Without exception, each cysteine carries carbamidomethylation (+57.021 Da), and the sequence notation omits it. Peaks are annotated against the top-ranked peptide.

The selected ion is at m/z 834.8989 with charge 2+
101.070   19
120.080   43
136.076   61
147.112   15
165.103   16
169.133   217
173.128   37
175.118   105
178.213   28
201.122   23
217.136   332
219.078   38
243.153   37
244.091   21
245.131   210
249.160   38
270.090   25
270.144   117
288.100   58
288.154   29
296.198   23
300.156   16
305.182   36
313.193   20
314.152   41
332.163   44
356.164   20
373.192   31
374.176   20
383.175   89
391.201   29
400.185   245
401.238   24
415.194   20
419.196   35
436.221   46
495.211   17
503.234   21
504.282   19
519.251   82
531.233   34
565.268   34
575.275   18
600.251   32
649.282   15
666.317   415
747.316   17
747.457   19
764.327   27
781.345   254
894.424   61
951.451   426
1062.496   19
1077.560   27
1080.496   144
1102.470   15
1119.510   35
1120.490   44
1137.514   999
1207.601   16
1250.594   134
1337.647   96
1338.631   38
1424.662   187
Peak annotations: 175.118 [y1 +R] | 519.251 [y4 +SQE] | 666.317 [y5 +F] | 781.345 [y6 +D] | 894.424 [y7 +I] | 951.451 [y8 +G] | 1080.496 [y9 +E] | 1137.514 [y10 +G] | 1250.594 [y11 +I] | 1424.662 [y13 +SS] | 245.131 [b2 +IM] | 332.163 [b3 +S] | 419.196 [b4 +S] | 415.194 [y3-17] | 1119.510 [y10-18] | 1120.490 [y10-17] | 314.152 [b3-18] | 217.136 [a2] | 391.201 [a4] | 173.128 [int. SI-28] | 201.122 [int. SI] | 219.078 [int. MS] | 244.091 [int. GEG] | 270.144 [int. SSI-18] | 288.154 [int. SSI] | 300.156 [int. IGE] | 101.070 [imm. Q] | 120.080 [imm. F]
Candidate peptides:
- IMSSIGEGIDFSQER (confident)
Mods: none | Monoisotopic mass: 1667.7825 Da | Cleavages seen: 11 of 14 | Precursor neutral mass: 1667.783 Da | Order not fixed by the main ion series: I1-M2, S12-E14

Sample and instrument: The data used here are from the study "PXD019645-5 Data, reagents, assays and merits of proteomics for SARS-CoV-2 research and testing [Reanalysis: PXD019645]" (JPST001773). Enzymatic digestion was performed using trypsin. The mass spectrometer used for acquisition was Orbitrap Fusion Lumos.